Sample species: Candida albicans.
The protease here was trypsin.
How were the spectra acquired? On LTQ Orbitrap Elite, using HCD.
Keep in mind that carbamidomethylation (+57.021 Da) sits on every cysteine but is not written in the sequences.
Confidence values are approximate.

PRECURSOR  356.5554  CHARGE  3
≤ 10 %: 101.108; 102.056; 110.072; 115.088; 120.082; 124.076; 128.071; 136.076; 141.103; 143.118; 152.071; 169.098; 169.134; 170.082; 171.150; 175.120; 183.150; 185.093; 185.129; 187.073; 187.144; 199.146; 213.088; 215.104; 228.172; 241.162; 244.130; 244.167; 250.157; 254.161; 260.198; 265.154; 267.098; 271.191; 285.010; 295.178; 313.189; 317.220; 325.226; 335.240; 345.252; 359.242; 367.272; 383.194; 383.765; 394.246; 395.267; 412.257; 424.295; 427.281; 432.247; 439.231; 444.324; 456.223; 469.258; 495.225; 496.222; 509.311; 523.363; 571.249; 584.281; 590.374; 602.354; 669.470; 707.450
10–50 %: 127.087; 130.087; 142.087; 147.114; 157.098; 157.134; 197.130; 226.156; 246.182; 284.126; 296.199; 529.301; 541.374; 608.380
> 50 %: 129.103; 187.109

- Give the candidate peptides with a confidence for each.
  1. DVSPKPVVVK: firm

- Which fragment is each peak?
  147.114: y1
246.182: y2
345.252: y3
444.324: y4
541.374: y5
271.191: y5++
669.470: y6
335.240: y6++
383.765: y7++
427.281: y8++
215.104: b2
129.103: y1-H2O
130.087: y1-NH3
228.172: y2-H2O
284.126: b3-H2O
187.109: a2
157.098: int SP-CO
169.134: int PV-CO
171.150: int VV-CO
185.093: int SP
197.130: int PV
199.146: int VV
226.156: int PK
295.178: int SPK-H2O
296.199: int PVV
313.189: int SPK
325.226: int KPV
395.267: int PVVV
412.257: int VSPK
424.295: int KPVV
101.108: immonium K